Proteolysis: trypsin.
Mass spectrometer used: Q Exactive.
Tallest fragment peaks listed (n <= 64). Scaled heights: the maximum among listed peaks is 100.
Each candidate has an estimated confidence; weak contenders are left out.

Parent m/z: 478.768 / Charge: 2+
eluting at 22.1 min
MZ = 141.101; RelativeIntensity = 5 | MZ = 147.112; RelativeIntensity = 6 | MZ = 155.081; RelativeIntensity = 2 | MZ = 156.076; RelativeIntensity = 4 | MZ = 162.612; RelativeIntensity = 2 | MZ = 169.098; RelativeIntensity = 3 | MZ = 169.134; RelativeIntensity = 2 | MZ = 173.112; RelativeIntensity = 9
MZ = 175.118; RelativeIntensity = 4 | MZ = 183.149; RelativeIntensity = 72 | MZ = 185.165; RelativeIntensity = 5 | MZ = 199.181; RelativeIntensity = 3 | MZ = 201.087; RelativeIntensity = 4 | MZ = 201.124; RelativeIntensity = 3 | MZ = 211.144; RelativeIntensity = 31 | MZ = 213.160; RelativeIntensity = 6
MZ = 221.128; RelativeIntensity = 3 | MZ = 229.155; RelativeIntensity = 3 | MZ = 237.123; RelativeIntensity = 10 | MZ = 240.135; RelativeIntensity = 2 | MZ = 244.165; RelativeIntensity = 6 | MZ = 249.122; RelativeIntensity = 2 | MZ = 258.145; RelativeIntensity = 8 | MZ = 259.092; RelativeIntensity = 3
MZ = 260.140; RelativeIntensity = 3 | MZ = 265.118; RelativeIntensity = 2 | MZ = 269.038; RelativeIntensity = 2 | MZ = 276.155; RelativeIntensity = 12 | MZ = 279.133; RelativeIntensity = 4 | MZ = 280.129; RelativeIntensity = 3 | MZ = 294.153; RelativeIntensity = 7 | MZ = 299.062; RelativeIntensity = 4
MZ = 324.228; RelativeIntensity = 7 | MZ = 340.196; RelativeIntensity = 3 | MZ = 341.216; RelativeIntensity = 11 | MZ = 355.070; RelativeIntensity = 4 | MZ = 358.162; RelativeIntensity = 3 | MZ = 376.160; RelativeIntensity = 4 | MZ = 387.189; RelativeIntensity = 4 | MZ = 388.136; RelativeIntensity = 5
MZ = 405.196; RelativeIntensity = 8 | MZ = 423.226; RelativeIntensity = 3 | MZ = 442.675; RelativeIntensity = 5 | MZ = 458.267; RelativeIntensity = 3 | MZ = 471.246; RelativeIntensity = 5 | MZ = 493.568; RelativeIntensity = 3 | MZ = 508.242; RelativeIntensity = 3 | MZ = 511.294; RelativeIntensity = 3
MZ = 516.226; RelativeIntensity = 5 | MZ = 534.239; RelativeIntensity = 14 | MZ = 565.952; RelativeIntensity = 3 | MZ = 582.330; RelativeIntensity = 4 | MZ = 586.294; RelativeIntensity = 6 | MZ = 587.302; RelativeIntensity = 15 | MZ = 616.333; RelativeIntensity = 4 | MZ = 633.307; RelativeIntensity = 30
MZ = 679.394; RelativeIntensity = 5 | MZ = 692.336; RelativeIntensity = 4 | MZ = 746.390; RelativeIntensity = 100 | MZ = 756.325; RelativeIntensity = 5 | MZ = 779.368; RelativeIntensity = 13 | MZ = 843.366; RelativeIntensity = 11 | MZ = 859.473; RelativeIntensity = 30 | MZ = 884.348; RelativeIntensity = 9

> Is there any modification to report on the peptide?
None to report.

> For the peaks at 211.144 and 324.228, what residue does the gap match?
Between the peaks lies a gap of 113.084, matching leucine or isoleucine (L/I), for which the residue mass is 113.084.

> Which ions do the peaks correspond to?
m/z 147.11: y1
m/z 276.16: y2
m/z 405.20: y3
m/z 534.24: y4
m/z 633.31: y5
m/z 746.39: y6
m/z 859.47: y7
m/z 211.14: b2
m/z 324.23: b3
m/z 258.15: y2-H2O
m/z 387.19: y3-H2O
m/z 516.23: y4-H2O
m/z 183.15: a2
m/z 185.17: IV-CO internal
m/z 213.16: IV internal
m/z 259.09: EE internal
m/z 358.16: VEE internal
m/z 388.14: EEE internal
m/z 471.25: IVEE internal

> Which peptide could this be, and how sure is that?
PIIVEEEK 99%

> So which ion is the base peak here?
Ion y6 is the peak at m/z 746.390: the last 6 residues (IVEEEK), charge 1+.